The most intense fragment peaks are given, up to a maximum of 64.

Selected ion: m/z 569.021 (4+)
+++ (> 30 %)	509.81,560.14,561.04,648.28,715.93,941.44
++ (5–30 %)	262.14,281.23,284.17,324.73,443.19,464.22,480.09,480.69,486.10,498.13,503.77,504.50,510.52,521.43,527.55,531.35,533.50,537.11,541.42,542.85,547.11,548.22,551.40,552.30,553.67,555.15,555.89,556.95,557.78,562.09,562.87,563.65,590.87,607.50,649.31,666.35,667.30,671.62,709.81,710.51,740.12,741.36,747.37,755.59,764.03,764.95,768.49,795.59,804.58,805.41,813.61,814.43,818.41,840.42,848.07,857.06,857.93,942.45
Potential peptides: {"KFSPSHSSMSHLEAVSPSDSR": "99%"}
Modifications: none
Molecular formula: C95H149N29O34S
Monoisotopic mass: 2272.0542 Da
Cleavages seen: 9 of 20
Peaks accounted for: 262.14 y2, 464.22 y4, 648.28 y6, 747.37 y7, 818.41 y8, 795.59 y15^2+, 715.93 y20^3+, 607.50 b11^2+, 764.03 b14^2+, 509.81 b14^3+, 813.61 b15^2+, 857.06 b16^2+, 666.35 b6-H2O, 840.42 b8-H2O, 649.31 y6 M+1

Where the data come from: Conditions of this sample: run type: standard; material: synthetic tryptic peptide pool. MS2 spectra: CID, acquired on Orbitrap Fusion ETD. Fragments were measured at unit resolution, so match them within 0.5 m/z. These are synthetic peptides, not a digest.